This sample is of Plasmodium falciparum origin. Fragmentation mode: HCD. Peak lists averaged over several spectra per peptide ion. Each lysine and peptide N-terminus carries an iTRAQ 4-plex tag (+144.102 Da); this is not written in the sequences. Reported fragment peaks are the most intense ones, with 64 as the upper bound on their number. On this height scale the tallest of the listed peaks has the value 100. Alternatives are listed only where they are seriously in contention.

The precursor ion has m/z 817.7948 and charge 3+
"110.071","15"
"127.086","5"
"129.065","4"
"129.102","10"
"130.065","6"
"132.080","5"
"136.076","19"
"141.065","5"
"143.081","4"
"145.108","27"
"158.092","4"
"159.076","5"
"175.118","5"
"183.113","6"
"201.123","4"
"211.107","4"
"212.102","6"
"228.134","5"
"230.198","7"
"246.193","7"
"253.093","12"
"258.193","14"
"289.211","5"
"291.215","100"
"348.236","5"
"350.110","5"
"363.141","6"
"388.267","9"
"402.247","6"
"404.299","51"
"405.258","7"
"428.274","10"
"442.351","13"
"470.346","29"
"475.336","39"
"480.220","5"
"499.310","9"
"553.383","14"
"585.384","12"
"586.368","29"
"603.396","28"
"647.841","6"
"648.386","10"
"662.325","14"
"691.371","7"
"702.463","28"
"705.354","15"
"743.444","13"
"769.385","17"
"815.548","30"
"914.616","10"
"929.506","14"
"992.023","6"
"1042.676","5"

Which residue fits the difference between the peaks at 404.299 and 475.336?
The observed gap, 71.037, agrees with the residue mass of alanine (A), 71.037.

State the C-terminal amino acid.
Residue: lysine (K).

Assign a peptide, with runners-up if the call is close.
IVITGDADIDHDQVLVQAIK (prob. 99%)

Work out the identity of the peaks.
- imm. H, 110.071
- int(TG-H2O), 141.065
- whole tag, 145.108
- int(TG), 159.076
- int(QV), 228.134
- a(1), 230.198
- int(DH), 253.093
- b(1), 258.193
- y(1), 291.215
- y(2), 404.299
- a(3), 442.351
- b(3), 470.346
- y(3), 475.336
- int(HDQV), 480.220
- b(4)-H2O, 553.383
- y(4)-H2O, 585.384
- y(4)-NH3, 586.368
- y(4), 603.396
- b(11)^2, 647.841
- y(5), 702.463
- b(12)^2, 705.354
- b(6), 743.444
- b(13)^2, 769.385
- y(6), 815.548
- y(7), 914.616
- b(8), 929.506
- y(8), 1042.676

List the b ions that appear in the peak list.
b1, b3, b6, b8, b11, b12 and b13.

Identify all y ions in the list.
y1, y2, y3, y4, y5, y6, y7 and y8.

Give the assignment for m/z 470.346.
Ion: b(3). m/z: 470.346. Corresponds to the first 3 residues (IVI), charge 1+.